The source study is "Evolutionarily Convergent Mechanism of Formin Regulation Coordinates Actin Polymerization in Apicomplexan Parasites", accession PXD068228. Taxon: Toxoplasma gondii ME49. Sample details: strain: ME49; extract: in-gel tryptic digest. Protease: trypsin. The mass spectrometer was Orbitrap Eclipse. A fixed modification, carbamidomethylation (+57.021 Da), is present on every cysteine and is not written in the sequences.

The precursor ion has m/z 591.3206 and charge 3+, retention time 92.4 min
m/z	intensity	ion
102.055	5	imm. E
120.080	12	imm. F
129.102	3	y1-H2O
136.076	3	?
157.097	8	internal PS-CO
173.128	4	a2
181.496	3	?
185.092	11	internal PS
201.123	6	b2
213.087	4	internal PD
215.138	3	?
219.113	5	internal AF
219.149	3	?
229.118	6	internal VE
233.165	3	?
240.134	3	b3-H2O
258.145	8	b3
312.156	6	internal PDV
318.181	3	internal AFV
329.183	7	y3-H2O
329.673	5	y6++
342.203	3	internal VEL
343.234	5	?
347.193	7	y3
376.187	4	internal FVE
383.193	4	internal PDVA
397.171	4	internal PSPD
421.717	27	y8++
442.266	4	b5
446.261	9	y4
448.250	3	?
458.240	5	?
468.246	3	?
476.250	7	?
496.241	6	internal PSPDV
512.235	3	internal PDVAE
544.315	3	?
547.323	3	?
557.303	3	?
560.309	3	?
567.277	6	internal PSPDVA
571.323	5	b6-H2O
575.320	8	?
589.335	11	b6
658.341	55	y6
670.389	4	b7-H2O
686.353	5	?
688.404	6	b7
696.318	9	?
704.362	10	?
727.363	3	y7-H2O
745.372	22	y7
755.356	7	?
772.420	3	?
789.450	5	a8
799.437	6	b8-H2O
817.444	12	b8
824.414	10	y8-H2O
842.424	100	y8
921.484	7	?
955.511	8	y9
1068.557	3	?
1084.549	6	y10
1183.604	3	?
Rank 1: LSGIAFVELPSPDVAEK 0.99
Modified residues: none
Calculated monoisotopic mass: 1770.9404 Da
Share of listed intensity explained: 81%
Bonds covered: 11 of 16
From protein: RNA recognition motif-containing protein (TGME49_236540, S8EZK4)
Observed mass: 1770.940 Da